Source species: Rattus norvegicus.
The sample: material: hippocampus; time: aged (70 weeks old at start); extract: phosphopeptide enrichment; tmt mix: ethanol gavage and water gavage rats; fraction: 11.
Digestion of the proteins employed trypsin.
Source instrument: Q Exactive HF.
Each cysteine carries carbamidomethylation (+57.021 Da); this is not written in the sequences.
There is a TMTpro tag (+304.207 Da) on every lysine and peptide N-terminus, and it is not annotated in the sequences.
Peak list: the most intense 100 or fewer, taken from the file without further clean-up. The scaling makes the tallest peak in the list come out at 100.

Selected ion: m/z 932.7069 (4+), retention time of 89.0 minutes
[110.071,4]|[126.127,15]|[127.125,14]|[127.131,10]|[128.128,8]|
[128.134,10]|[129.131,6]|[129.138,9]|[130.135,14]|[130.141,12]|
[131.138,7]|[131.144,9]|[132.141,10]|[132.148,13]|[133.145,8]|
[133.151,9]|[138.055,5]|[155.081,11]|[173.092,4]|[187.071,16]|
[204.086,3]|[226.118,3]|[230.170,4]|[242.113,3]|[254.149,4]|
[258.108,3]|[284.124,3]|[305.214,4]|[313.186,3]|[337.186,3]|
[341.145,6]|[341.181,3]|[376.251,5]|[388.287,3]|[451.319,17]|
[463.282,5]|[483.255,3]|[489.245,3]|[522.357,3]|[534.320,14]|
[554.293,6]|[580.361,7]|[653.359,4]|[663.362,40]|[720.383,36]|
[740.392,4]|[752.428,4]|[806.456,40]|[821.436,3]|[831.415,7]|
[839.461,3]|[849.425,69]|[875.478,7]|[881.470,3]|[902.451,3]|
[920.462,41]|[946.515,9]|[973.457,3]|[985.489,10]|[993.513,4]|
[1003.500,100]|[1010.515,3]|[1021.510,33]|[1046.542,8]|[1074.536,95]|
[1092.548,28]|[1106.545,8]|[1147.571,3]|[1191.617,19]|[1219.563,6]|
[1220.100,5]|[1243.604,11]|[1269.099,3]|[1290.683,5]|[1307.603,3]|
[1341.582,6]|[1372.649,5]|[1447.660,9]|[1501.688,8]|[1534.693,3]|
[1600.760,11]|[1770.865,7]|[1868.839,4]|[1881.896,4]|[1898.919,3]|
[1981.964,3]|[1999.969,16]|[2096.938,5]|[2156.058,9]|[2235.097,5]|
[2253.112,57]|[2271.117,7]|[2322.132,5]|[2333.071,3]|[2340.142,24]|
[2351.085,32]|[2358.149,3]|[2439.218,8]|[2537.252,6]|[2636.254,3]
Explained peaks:
451.319	y1
580.361	y2
806.456	y4
973.457	y5
1341.582	y8
1868.839	y13
2351.085	y18
1219.563	y19++
1269.099	y20++
2636.254	y21
376.251	b1
463.282	b2
534.320	b3
663.362	b4
720.383	b5
849.425	b6
920.462	b7
1021.510	b8
1092.548	b9
1191.617	b10
1290.683	b11
875.478	y5-H3PO4
946.515	y6-H3PO4
1106.545	y7-H3PO4
1243.604	y8-H3PO4
1372.649	y9-H3PO4
1501.688	y10-H3PO4
1600.760	y11-H3PO4
1770.865	y13-H3PO4
1898.919	y14-H3PO4
1999.969	y15-H3PO4
2156.058	y17-H3PO4
2253.112	y18-H3PO4
2333.071	y18-H2O
2340.142	y19-H3PO4
2439.218	y20-H3PO4
1220.100	y20-H3PO4++
831.415	b6-H2O
902.451	b7-H2O
1003.500	b8-H2O
1074.536	b9-H2O
821.436	a6
993.513	a8
155.081	int. PG
173.092	int. AT
187.071	int. EG
242.113	int. SPG
254.149	int. PGV
258.108	int. AEG
341.181	int. VSPG
483.255	int. PGVTQ
554.293	int. PGVTQA
110.071	imm H
305.214	tag ion
126.127	reporter ion
127.125	reporter ion
127.131	reporter ion
128.128	reporter ion
128.134	reporter ion
129.131	reporter ion
129.138	reporter ion
130.135	reporter ion
130.141	reporter ion
131.138	reporter ion
131.144	reporter ion
132.141	reporter ion
132.148	reporter ion
133.145	reporter ion
133.151	reporter ion
Assignment: ASAEGEATAVVSPGVTQAVVEEHCAS(ph)PEEK
Conf.: very strong
Lower-ranked matches: none found
Precursor mass error: +1.1 ppm
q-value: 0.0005
From protein: Microtubule-associated protein 1B (Map1b, P15205)
Residues: 1280-1309
Protein's organism: Rattus norvegicus
Order taken from the database: P13-Q17, A18-E22, H23-A25, P27-E28